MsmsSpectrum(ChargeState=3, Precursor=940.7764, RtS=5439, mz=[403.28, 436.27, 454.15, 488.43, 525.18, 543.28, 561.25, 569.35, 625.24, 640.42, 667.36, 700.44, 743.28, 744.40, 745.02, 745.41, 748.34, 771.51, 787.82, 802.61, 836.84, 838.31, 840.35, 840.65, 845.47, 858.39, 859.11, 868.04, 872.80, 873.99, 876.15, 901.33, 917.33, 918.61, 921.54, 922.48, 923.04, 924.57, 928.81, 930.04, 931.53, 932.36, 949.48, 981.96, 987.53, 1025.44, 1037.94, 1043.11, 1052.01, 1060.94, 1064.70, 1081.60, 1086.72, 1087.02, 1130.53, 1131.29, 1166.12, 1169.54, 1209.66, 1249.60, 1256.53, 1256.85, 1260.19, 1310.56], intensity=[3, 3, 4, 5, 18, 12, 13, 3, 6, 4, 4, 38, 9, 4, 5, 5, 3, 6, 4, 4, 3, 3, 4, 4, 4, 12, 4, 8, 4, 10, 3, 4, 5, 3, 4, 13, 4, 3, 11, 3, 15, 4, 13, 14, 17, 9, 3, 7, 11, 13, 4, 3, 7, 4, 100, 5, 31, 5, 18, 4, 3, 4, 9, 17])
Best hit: AETTSAPSISWDSHTYVESAPDTLVR [confident, 99%]
Mods: none | Chemical formula: C122H186N32O45 | Theoretical neutral mass: 2819.3250 Da | Precursor mass error: -6.2 ppm | Intensity explained: 61% | Backbone bonds with an ion: 14 of 25 | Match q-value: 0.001 | Protein: coproporphyrinogen oxidase (AB1Y20_003871, A0AB34J8I0) | Position in protein: 36-61 | Measured neutral mass: 2819.307 Da | Order not shown by the fragments: A1-E2, P7-S8, I9-W11, S13-T15, E18-S19, P21-D22, T23-R26
Explained peaks: y4 (488.43), y6 (700.44), y7 (771.51), y9 (987.53), y10 (1086.72), y11 (1249.60), y14++ (787.82), y15++ (845.47), y20++ (1130.53), y21++ (1166.12), y22++ (1209.66), y23++ (1260.19), y24++ (1310.56), b4 (403.28), b6 (561.25), b8 (745.41), b16++ (868.04), b19++ (1025.44), b20++ (1060.94), b6-H2O (543.28), b20-H2O++ (1052.01), b9 or y8 (858.39), b18++ or y17++ (981.96)

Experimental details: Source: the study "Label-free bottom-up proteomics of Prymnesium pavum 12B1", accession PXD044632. The sample is from Prymnesium parvum. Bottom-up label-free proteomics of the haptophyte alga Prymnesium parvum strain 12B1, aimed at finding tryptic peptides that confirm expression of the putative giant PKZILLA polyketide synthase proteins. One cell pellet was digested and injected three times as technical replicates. Experimental condition: strain: 12B1; material: lyophilized cell pellet; extract: tryptic peptides (urea/SDS lysate). The digestion used trypsin. Run on Orbitrap Fusion, fragmented with CID. Fragment m/z values are accurate only to about 0.5.